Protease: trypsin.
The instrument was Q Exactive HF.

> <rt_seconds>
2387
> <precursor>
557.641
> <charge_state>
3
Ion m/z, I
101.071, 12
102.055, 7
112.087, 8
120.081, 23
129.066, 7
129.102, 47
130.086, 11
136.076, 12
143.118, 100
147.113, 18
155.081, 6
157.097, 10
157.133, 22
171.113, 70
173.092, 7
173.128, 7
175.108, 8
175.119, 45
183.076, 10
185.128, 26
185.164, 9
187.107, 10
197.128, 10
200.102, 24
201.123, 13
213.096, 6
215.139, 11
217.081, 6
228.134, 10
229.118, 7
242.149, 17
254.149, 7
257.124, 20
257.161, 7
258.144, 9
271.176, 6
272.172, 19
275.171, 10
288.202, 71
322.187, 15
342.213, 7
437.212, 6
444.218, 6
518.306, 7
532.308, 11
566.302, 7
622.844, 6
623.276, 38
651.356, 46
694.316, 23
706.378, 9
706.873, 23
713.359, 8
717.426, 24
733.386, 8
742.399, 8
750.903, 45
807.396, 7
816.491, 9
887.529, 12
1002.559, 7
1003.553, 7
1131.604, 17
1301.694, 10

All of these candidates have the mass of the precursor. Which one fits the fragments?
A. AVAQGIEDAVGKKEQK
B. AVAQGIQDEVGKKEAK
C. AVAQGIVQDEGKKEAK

Candidate A.

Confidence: secure
Assigned peaks: 147.11 = y1, 275.17 = y2, 532.31 = y4, 717.43 = y6, 816.49 = y7, 887.53 = y8, 1002.56 = y9, 1131.60 = y10, 566.30 = y10^2, 622.84 = y11^2, 1301.69 = y12, 651.36 = y12^2, 750.90 = y14^2, 171.11 = b2, 242.15 = b3, 129.10 = y1-H2O, 130.09 = y1-NH3, 257.16 = y2-H2O, 258.14 = y2-NH3, 706.38 = y13-H2O^2, 706.87 = y13-NH3^2, 143.12 = a2, 157.10 = internal VG, 200.10 = internal AQ, 228.13 = internal AVG, 257.12 = internal AQG, 101.07 = immonium Q, 102.06 = immonium E